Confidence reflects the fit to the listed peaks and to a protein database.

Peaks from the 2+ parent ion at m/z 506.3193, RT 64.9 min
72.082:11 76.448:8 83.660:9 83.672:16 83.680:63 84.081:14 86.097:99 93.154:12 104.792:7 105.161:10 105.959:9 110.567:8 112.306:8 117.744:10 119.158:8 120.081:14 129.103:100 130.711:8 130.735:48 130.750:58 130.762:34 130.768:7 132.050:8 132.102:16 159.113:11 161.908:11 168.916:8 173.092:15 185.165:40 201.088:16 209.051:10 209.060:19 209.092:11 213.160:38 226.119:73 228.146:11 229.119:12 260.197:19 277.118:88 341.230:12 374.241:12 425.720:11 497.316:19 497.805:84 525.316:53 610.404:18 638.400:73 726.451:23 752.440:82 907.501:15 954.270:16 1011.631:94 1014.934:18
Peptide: ARLPSLNKL (99%)
Modifications: none | Formula: C45H82N14O12 | Cleavages seen: 6 of 8 | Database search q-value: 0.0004 | Source protein: Acidic leucine-rich nuclear phosphoprotein 32 family member E (ANP32E, Q9BTT0) | Protein's organism: Homo sapiens | Precursor neutral mass: 1010.624 Da | Stretches of unproven order: A1-R2, P4-S5
Annotated peaks:
ion	m/z
imm K-NH3	84.081
imm L/I	86.097
y1+	132.102
b2+	228.146
y2+	260.197
b3+	341.230
y3+	374.241
prec-H2O++	497.316
prec-NH3++	497.805
b5+	525.316
a6+	610.404
b6+	638.400
b7+	752.440
prec+	1011.631

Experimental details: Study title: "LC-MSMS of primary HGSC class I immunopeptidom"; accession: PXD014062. In terms of species, the sample is from Homo sapiens. Sample conditions: material: ovarian tumor tissue; clinical group: high-grade serous ovarian carcinoma; extract: MHC class I immunoprecipitated peptides (W6/32). Proteolytic digestion was not part of the sample preparation. Data were collected on Q Exactive HF.